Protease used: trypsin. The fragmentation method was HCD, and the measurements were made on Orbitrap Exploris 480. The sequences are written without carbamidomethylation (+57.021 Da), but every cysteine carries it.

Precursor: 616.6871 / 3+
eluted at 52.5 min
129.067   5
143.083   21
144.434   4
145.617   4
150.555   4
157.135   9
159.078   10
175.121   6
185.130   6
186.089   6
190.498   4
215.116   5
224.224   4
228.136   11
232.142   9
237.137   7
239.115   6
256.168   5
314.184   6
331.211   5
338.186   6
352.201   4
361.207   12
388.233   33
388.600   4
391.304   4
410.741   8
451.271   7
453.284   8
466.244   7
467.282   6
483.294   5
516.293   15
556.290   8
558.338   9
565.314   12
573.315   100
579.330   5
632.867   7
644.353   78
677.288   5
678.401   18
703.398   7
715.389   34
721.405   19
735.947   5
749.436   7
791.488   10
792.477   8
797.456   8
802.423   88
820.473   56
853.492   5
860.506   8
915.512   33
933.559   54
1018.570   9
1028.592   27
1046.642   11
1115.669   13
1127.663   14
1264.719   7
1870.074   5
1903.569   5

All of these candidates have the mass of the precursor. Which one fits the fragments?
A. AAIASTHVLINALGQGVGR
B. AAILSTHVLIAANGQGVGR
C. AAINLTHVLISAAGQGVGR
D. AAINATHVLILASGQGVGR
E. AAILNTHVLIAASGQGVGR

Candidate C. Matched fragment ions of the b and y series: 9 for A, 9 for B, 25 for C, 9 for D and 23 for E.

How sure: secure, 99%
Explained peaks: AG internal (129.067); b_2 (143.083); AI-CO internal (157.135); SA internal (159.078); y_1 (175.121); AI internal (185.130); GQ internal (186.089); y_2-NH3 (215.116); IN internal (228.136); y_2 (232.142); HV internal (237.137); TH internal (239.115); b_3 (256.168); y_3-NH3 (314.184); y_3 (331.211); THV internal (338.186); b_4-H2O (352.201); b_7 2+ (361.207); y_4 (388.233); b_8 2+ (410.741); LTHV internal (451.271); NLTH internal (466.244); b_9 2+ (467.282); b_5 (483.294); y_5 (516.293); y_6-NH3 (556.290); b_11-H2O 2+ (558.338); y_6 (573.315); y_13 2+ (632.867); y_7 (644.353); b_7-H2O (703.398); y_8 (715.389); b_7 (721.405); a_8 (792.477); y_9 (802.423); b_8 (820.473); y_17 2+ (853.492); y_10 (915.512); b_9 (933.559); y_11 (1028.592); b_10 (1046.642); b_11-H2O (1115.669); y_12 (1127.663); y_13 (1264.719)